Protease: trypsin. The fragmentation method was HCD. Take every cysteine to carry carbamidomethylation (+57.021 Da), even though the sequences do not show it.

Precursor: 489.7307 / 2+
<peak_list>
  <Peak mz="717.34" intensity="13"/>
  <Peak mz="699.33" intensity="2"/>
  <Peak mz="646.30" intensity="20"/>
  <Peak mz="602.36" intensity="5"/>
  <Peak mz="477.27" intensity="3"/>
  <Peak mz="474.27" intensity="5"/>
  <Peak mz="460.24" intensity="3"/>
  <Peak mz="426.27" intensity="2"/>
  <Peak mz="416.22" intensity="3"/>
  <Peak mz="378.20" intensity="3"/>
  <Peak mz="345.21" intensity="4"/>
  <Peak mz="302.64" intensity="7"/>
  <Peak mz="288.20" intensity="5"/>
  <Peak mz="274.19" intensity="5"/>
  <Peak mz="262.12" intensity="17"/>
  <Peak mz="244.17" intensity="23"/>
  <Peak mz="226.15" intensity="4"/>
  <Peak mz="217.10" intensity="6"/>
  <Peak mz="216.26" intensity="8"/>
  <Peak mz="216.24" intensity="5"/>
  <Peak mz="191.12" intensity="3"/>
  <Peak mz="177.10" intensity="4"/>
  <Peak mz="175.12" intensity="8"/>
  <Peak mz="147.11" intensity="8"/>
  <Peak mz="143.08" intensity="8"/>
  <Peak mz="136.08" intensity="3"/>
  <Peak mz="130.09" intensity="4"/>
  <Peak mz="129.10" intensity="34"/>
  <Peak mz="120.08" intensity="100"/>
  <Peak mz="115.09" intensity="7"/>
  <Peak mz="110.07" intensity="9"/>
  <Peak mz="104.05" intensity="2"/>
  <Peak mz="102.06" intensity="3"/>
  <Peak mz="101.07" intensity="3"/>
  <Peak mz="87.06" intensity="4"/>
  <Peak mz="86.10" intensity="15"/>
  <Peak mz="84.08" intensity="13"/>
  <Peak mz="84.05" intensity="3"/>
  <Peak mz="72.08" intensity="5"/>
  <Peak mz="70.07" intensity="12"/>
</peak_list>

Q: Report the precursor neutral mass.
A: 977.447 Da, obtained as 2 × (m/z − 1.00728).

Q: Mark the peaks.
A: 147.11 (y1); 244.17 (y2); 345.21 (y3); 460.24 (y4); 646.30 (y6); 717.34 (y7); 262.12 (b3); 129.10 (y1-18); 130.09 (y1-17); 226.15 (y2-18); 699.33 (y7-18); 87.06 (a2); 70.07 (immonium P); 84.05 (immonium E-18); 84.08 (immonium K-17); 102.06 (immonium E); 120.08 (immonium F)

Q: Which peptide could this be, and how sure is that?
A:
- GGFAGEDTPK, 99%

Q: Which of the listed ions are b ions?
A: b3.

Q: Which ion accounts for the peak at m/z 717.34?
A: Identity of m/z 717.34: y7 - the last 7 residues (AGEDTPK), charge 1+.